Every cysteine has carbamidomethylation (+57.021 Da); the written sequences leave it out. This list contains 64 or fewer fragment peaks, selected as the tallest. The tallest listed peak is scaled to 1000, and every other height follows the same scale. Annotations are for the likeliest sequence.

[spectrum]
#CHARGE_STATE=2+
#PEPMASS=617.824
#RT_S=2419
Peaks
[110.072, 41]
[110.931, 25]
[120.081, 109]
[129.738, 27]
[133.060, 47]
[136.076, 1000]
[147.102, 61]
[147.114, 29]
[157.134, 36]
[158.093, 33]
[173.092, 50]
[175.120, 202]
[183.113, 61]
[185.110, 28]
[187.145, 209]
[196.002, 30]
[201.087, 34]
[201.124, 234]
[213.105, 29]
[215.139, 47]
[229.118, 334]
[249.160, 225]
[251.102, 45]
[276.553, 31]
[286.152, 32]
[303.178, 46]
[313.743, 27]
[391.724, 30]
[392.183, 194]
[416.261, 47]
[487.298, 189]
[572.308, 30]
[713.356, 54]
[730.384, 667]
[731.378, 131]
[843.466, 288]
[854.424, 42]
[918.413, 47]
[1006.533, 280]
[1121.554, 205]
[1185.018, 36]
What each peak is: {"136.076": "immonium Y", "158.093": "y1-NH3", "173.092": "int(EA-CO)", "175.120": "y1", "201.087": "int(EA)", "201.124": "a2", "229.118": "b2", "286.152": "y2-NH3", "303.178": "y2", "392.183": "b3", "416.261": "y3", "487.298": "y4", "713.356": "y6-NH3", "730.384": "y6", "843.466": "y7", "1006.533": "y8", "1121.554": "y9"}
Best candidate: IDYINEALQR
Est. probability: 99%
Mods: none
Theoretical neutral mass: 1233.6354 Da
Explained intensity: 73%
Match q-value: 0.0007
Taxon: Oryza sativa
Observed mass: 1233.633 Da

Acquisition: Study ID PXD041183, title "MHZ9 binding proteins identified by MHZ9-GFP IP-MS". Taxonomy: Oryza sativa. Conditions of this sample: material: etiolated seedlings; treatment: ethylene; dose: 10 μL/L; time: 8 h ethylene, 2-day-old seedlings; extract: GFP-Trap immunoprecipitation. Proteolysis was carried out with trypsin. Instrument of acquisition: Q Exactive.